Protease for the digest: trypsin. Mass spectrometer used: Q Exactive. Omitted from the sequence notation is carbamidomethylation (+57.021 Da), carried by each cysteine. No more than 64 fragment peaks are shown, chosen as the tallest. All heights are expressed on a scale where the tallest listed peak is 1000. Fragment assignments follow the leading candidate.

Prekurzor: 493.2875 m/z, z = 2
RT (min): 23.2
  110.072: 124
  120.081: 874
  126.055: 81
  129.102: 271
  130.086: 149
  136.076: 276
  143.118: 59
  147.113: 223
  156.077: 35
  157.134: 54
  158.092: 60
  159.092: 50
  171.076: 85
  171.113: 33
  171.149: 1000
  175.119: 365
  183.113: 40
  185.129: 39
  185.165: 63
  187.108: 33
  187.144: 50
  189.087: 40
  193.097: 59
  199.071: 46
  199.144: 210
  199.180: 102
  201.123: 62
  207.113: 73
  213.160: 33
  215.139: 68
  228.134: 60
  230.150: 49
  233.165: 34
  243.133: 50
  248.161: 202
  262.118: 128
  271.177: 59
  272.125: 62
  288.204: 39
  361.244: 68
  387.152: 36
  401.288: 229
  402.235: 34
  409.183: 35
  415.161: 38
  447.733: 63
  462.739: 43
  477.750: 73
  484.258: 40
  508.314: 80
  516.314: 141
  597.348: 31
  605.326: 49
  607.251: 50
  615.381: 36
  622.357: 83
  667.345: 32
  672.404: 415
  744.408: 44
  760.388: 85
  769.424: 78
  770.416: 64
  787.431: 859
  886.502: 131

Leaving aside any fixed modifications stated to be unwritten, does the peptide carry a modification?
No, none to report.

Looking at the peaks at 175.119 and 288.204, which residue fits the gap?
A gap of 113.085 fits leucine or isoleucine (L/I), residue mass 113.084.

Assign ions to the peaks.
175.119 (y1); 288.204 (y2); 401.288 (y3); 516.314 (y4); 615.381 (y5); 672.404 (y6); 787.431 (y7); 886.502 (y8); 199.144 (b2); 158.092 (y1-NH3); 271.177 (y2-NH3); 769.424 (y7-H2O); 171.149 (a2); 272.125 (int. VDG); 387.152 (int. DGVD)

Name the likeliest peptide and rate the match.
{"VVDGVDLLR": "99%"}

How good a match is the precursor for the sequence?
theoretical_mz=493.2875; error=+0.1 ppm.

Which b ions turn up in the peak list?
b2.

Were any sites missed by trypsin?
The peptide contains none.